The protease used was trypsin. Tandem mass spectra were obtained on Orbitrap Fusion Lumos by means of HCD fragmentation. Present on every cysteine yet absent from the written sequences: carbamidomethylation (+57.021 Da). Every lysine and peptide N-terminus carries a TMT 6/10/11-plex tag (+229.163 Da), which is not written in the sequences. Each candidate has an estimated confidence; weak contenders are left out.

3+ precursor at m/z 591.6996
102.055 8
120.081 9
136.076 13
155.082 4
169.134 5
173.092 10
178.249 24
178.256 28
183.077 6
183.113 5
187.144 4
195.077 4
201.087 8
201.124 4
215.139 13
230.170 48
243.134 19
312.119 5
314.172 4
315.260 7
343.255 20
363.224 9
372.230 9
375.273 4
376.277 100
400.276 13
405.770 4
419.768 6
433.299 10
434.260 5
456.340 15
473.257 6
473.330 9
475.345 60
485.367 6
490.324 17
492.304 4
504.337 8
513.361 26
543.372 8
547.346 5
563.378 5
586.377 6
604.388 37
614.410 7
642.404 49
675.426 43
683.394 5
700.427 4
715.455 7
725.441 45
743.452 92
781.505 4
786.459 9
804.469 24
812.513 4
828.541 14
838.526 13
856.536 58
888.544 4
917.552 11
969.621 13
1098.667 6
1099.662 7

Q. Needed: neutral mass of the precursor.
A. 1772.077 Da, which is the difference m/z − 1.00728 multiplied by 3.

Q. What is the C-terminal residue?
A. The residue is lysine (K).

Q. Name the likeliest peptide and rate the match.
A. LGIETILEAEVK (confidence 99%)

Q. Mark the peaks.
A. 376.277 [y1] | 743.452 [b5] | 475.345 [y2] | 856.536 [b6] | 642.404 [b4] | 230.170 [whole tag] | 725.441 [b5-H2O] | 675.426 [y4] | 604.388 [y3] | 513.361 [b3] | 804.469 [y5] | 343.255 [b1] | 243.134 [int(IE)] | 828.541 [a6] | 215.139 [int(TI)] | 838.526 [b6-H2O] | 400.276 [b2] | 969.621 [b7] | 917.552 [y6] | 173.092 [int(EA-CO)] | 786.459 [y5-H2O] | 201.087 [int(EA)] | 102.055 [E immonium] | 315.260 [a1] | 614.410 [a4] | 715.455 [a5] | 1099.662 [b8 13C] | 485.367 [a3] | 1098.667 [b8] | 183.077 [int(EA-H2O)] | 586.377 [y3-H2O] | 187.144 [int(TI-CO)] | 314.172 [int(LEA)]